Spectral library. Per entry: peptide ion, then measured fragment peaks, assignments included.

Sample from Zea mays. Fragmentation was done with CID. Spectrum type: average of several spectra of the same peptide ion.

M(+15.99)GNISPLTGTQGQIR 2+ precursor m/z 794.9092
205.064 3 <b(2)> | 255.103 3 <b(3)-64> | 291.109 3 <a(3)> |
302.075 3 <b(3)-17> | 319.103 23 <b(3)> | 388.119 4 |
404.189 29 <a(4)> | 406.130 5 | 414.173 3 <b(4)-18> |
427.188 5 | 432.184 40 <b(4)> | 437.204 5 |
455.215 8 <b(5)-64> | 456.185 4 | 473.208 7 |
473.271 6 <y(4)> | 474.198 8 | 484.178 9 |
491.218 5 <a(5)> | 497.188 3 | 501.204 30 <b(5)-18> |
502.199 26 | 503.195 6 | 519.214 46 <b(5)> |
535.794 12 <y(10)(2+)> | 572.293 14 | 579.311 6 <y(11)(2+)> |
594.210 4 | 598.257 3 <b(6)-18> | 601.332 10 <y(5)> |
612.220 6 | 616.261 3 <b(6)> | 693.354 4 |
702.378 8 <y(6)> | 704.284 6 | 712.330 3 <b(7)-17> |
729.349 14 <b(7)> | 732.323 9 | 754.387 5 |
754.890 6 | 759.397 31 <y(7)> | 762.898 14 <p-64(2+)> |
777.880 4 | 785.896 10 <p-18(2+)> | 786.386 31 <p-17(2+)> |
796.851 5 | 797.315 8 | 812.392 4 <b(8)-18> |
819.352 16 | 830.399 5 <b(8)> | 831.402 8 |
860.445 29 <y(8)> | 887.409 3 <b(9)> | 973.521 5 <y(9)> |
982.412 11 | 986.318 4 | 988.463 4 <b(10)> |
1053.557 4 <y(10)-17> | 1070.579 100 <y(10)> | 1097.443 17 |
1139.594 5 <y(11)-18> | 1157.609 59 <y(11)> | 1260.493 4 |
1270.688 8 <y(12)>
Assignment confidence: 0.99

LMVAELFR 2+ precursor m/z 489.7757
203.116 3 | 217.131 10 <a(2)> | 233.160 2 |
245.128 5 <b(2)> | 246.127 2 <b(2) M+1> | 300.149 4 <internal VAE> |
305.155 2 <y(2)-17> | 314.166 3 <internal AEL> | 413.237 1 <internal VAEL> |
418.238 4 <y(3)-17> | 435.266 6 <y(3)> | 564.308 14 <y(4)> |
635.343 64 <y(5)> | 717.378 3 <y(6)-17> | 734.328 1 |
734.409 100 <y(6)> | 865.451 36 <y(7)>
Assignment confidence: 0.99

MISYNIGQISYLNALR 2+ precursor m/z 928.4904
473.280 14 <y(4)> | 495.219 24 <b(4)> | 501.261 37 |
546.222 23 | 564.242 8 | 586.355 28 <y(5)> |
591.247 15 <b(5)-18> | 592.234 35 <b(5)-17> | 601.306 9 |
605.280 26 | 609.261 46 <b(5)> | 627.330 12 |
645.294 10 | 658.309 23 | 659.344 8 |
694.348 13 <a(6)> | 696.348 17 | 704.339 19 <b(6)-18> |
722.345 48 <b(6)> | 749.419 32 <y(6)> | 763.410 16 |
780.367 20 | 783.459 11 | 790.855 18 |
798.408 14 | 806.916 29 | 823.442 11 |
831.450 42 | 836.448 91 <y(7)> | 907.416 14 <b(8)> |
909.420 26 | 911.428 7 | 917.448 13 |
919.477 20 <p-18(2+)> | 919.953 22 <p-17(2+)> | 930.410 15 |
949.534 38 <y(8)> | 994.549 14 | 998.247 10 |
1020.508 25 <b(9)> | 1077.589 30 <y(9)> | 1086.601 4 |
1134.611 100 <y(10)> | 1229.640 13 | 1247.689 33 <y(11)> |
1249.692 14
Assignment confidence: 0.99

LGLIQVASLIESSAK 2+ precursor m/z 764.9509
284.191 34 <b(3)> | 369.279 19 <a(4)> | 392.208 9 <y(4)> |
397.274 18 <b(4)> | 494.293 6 | 497.339 8 <a(5)> |
508.306 7 <b(5)-17> | 511.315 16 | 517.297 9 |
521.248 18 <y(5)> | 525.331 32 <b(5)> | 557.799 8 <y(11)-18(2+)> |
566.806 11 <y(11)(2+)> | 582.351 7 | 596.404 13 <a(6)> |
607.372 8 <b(6)-17> | 623.847 11 | 624.398 28 <b(6)> |
630.382 7 | 634.328 21 <y(6)> | 695.436 16 <b(7)> |
747.413 16 <y(7)> | 756.426 7 <p-17(2+)> | 766.875 8 |
782.464 6 <b(8)> | 834.443 48 <y(8)> | 895.550 4 <b(9)> |
905.481 100 <y(9)> | 1004.548 72 <y(10)> | 1046.519 4 |
1072.603 27 | 1115.578 10 <y(11)-17> | 1132.605 61 <y(11)> |
1245.697 7 <y(12)> | 1246.692 8 <y(12) M+1>
Assignment confidence: 0.99

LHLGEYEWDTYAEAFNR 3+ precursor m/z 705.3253
285.082 5 | 385.142 5 | 436.222 16 <y(3)> |
507.259 35 <y(4)> | 550.289 12 <b(5)> | 572.250 11 <b(9)(2+)> |
613.769 10 <b(10)-18(2+)> | 622.774 20 <b(10)(2+)> | 636.300 64 <y(5)> |
681.800 8 | 689.329 7 <y(6)-18> | 695.802 7 |
699.314 10 <p-18(3+)> | 707.337 100 <y(6)> | 713.351 18 <b(6)> |
740.326 7 | 842.393 58 <b(7)> | 870.400 40 <y(7)> |
971.447 21 <y(8)> | 1014.440 6 | 1028.471 13 <b(8)> |
1086.469 14 <y(9)> | 1143.500 13 <b(9)> | 1226.531 8 <b(10)-18> |
1244.544 11 <b(10)>
Assignment confidence: 0.99